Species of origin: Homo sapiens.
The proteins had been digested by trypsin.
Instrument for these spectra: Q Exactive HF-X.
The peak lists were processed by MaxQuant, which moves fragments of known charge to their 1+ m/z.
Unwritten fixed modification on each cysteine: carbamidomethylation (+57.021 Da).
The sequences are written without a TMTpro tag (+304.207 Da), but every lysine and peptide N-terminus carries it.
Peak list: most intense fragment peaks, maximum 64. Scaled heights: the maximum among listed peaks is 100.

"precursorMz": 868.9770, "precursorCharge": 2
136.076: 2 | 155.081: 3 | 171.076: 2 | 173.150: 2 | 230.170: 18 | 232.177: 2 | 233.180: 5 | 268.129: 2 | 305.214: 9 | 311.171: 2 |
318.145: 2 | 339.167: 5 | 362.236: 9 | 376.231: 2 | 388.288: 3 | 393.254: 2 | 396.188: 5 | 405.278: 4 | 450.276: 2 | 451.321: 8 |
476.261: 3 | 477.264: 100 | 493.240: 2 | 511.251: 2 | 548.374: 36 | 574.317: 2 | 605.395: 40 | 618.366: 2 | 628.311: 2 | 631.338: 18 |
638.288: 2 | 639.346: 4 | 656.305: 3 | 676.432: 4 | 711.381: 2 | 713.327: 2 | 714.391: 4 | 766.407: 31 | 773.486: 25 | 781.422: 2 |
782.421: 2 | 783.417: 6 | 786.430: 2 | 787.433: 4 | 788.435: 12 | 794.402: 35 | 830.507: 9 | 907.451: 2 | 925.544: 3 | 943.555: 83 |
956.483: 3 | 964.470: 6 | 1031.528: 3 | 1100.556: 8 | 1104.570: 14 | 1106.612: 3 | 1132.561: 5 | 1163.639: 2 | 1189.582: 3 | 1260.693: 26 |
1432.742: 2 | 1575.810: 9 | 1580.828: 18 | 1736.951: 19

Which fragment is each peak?
136.076 → Y immonium
155.081 → int PG
171.076 → int P[Oxidation]G
268.129 → int P[Oxidation]GP
305.214 → cleaved tag
318.145 → int PGY
339.167 → int P[Oxidation]GPA
362.236 → b1
396.188 → int P[Oxidation]GPAG
451.321 → y1
477.264 → b2
493.240 → int P[Oxidation]GPAGP
548.374 → y2
574.317 → b3
605.395 → y3
631.338 → b4
676.432 → y4
766.407 → a5
773.486 → y5
794.402 → b5
830.507 → y6
907.451 → b6
943.555 → y7
964.470 → b7
1104.570 → a9
1106.612 → y8
1132.561 → b9
1163.639 → y9
1189.582 → b10
1260.693 → y10
1736.951 → precursor

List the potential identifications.
GDPGYP[Oxidation]GPAGPK (strong)

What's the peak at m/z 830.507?
m/z 830.507 corresponds to y6, i.e. the last 6 residues (GPAGPK), charge 1+.

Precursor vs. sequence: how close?
The theoretical value, m/z 868.9768, yields a relative error of +0.2 ppm.